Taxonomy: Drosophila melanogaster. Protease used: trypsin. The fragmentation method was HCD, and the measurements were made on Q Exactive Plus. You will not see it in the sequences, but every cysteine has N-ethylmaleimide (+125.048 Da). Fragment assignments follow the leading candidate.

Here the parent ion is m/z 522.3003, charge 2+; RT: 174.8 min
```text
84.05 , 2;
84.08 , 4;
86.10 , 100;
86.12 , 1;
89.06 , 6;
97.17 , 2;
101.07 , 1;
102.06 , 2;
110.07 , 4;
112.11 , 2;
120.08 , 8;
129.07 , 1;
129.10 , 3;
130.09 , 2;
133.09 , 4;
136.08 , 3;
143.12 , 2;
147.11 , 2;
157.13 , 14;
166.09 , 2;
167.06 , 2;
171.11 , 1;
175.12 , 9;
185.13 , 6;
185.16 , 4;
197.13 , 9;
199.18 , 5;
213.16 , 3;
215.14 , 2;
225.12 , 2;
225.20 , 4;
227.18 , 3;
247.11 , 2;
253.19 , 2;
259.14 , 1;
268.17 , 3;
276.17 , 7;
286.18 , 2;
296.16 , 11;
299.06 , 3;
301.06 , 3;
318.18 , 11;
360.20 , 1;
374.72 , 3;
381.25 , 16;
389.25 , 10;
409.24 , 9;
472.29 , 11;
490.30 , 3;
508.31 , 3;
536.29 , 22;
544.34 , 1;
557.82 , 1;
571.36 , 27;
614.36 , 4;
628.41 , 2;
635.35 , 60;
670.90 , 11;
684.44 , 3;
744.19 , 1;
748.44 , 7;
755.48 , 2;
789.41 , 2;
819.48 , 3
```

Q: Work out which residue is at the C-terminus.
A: R, arginine.

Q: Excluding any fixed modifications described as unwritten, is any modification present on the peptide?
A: Yes, it is modified: cyclisation to pyroglutamate on the N-terminus and oxidation on M6.

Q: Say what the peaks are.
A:
y1 +R 175.12
y2 +T 276.17
y3 +L 389.25
y4 +M[Oxidation] 536.29
y5 +V 635.35
y5(2+) 318.18
y6 +I 748.44
y6(2+) 374.72
y7 +A 819.48
b2 +[Gln->pyro-Glu]-QI 225.12
b3 +A 296.16
b4 +I 409.24
b5 +V 508.31
y2-17 259.14
y4-64 472.29
y5-64 571.36
y5-64(2+) 286.18
y6-64 684.44
y7-64 755.48
b5-18 490.30
a1 84.05
a2 197.13
a3 268.17
a4 381.25
internal IA-28 157.13
internal IA 185.13
internal IV-28 185.16
internal IV 213.16
internal LT 215.14
internal VM[Oxidation] 247.11
internal IVM[Oxidation] 360.20
L/I immonium 86.10
Q immonium 101.07

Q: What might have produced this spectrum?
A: [Gln->pyro-Glu]-QIAIVM[Oxidation]LTR, 0.99

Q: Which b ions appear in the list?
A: b2, b3, b4 and b5.

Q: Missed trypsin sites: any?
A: Zero.